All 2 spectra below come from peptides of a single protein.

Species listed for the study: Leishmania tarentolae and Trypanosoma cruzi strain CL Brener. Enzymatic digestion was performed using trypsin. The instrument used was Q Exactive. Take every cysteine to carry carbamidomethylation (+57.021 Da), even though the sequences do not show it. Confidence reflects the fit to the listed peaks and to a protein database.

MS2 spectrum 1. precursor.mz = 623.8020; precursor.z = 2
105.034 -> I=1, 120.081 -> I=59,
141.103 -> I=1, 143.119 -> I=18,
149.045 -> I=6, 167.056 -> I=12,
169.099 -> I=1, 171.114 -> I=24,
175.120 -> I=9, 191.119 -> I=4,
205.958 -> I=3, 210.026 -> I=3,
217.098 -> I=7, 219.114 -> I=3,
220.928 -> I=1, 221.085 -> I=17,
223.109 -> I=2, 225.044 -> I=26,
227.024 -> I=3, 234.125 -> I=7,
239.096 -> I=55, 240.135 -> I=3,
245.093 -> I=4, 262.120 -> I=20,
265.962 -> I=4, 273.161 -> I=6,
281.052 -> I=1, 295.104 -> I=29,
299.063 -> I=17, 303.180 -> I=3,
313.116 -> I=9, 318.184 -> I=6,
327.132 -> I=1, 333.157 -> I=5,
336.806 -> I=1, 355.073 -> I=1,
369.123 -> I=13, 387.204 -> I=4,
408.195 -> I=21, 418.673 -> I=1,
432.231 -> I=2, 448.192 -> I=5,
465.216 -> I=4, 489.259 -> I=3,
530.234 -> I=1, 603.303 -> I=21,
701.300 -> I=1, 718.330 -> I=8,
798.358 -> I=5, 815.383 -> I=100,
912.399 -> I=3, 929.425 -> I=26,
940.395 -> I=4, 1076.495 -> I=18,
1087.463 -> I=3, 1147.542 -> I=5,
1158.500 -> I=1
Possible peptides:
  VAFNPDNWQR (0.99)
Fragment annotation: 120.081 [F immonium], 143.119 [a2], 171.114 [b2], 175.120 [y1], 191.119 [internal-AF-CO], 219.114 [internal-AF], 234.125 [internal-FN-CO], 262.120 [internal-FN], 303.180 [y2], 318.184 [b3], 327.132 [internal-NPD], 333.157 [internal-AFN], 408.195 [y6^2+], 465.216 [y7^2+], 489.259 [y3], 530.234 [y8-NH3^2+], 603.303 [y4], 701.300 [y5-NH3], 718.330 [y5], 798.358 [y6-NH3], 815.383 [y6], 912.399 [y7-NH3], 929.425 [y7], 1076.495 [y8], 1147.542 [y9]

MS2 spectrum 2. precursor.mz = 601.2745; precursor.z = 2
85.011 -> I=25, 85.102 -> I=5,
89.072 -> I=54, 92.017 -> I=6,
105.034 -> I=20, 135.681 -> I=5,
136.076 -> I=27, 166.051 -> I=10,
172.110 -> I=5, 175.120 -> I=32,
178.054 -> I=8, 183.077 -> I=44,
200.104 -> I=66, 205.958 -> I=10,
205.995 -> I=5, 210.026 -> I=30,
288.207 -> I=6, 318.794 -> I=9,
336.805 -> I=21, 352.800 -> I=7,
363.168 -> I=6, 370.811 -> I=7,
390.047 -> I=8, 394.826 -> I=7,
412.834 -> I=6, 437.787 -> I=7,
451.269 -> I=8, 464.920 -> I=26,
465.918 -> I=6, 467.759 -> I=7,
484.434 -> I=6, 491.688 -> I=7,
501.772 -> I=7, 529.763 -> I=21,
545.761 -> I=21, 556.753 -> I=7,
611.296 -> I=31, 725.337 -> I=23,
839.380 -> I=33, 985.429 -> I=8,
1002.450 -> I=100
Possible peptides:
  AQYNNCYIR (0.99)
Fragment annotation: 136.076 [Y immonium], 172.110 [a2], 175.120 [y1], 183.077 [b2-NH3], 200.104 [b2], 288.207 [y2], 363.168 [b3], 451.269 [y3], 611.296 [y4], 725.337 [y5], 839.380 [y6], 985.429 [y7-NH3], 1002.450 [y7]

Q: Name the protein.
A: ATP-dependent DEAD/H RNA helicase (Tc00.1047053508153.1050, Q4E5Z1, Trypanosoma cruzi).